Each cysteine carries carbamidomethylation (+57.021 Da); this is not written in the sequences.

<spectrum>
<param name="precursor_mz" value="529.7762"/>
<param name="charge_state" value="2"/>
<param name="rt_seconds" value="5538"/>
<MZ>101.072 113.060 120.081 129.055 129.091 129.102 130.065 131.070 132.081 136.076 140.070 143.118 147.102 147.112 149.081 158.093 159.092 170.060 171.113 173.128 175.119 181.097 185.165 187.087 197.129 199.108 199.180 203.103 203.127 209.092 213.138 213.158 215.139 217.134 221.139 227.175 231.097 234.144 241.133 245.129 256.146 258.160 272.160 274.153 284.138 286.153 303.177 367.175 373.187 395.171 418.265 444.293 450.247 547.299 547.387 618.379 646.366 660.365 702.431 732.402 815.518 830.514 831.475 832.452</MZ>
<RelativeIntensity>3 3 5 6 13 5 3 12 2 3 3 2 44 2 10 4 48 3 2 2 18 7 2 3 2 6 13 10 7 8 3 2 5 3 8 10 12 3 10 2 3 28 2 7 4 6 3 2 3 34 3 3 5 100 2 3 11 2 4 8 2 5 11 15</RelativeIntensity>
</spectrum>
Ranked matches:
1. EPWVPFQR, near certain, 99%
Chemical formula: C51H71N13O12
Calculated monoisotopic mass: 1057.5345 Da
Error: +3.1 ppm
Explained intensity: 50%
Bond coverage: 6 of 7
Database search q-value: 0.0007
Protein match: Uncharacterized protein (CHLRE_12g511300v5, A0A2K3D2J5)
Position in protein: 131-138
Residues whose order the peaks leave open: E1-P2
Fragment matches: 101.072 = imm(Q) | 120.081 = imm(F) | 158.093 = y1-17 | 159.092 = imm(W) | 175.119 = y1 | 197.129 = VP internal | 199.108 = a2 | 209.092 = b2-18 | 217.134 = PF-28 internal | 245.129 = PF internal | 256.146 = PW-28 internal | 274.153 = y4(2+) | 284.138 = PW internal | 286.153 = y2-17 | 303.177 = y2 | 373.187 = PFQ internal | 395.171 = b3-18 | 450.247 = y3 | 547.299 = y4 | 646.366 = y5 | 832.452 = y6

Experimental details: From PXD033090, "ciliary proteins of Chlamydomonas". This one is from Chlamydomonas reinhardtii. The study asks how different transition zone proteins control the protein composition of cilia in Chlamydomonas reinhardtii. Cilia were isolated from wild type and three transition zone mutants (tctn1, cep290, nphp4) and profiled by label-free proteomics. Sample details: strain: 21gr (CC-1690, mt+); genotype: wild type; material: cilia. The protein sample was treated with trypsin for digestion. Precursors were fragmented using HCD; instrument: Q Exactive HF.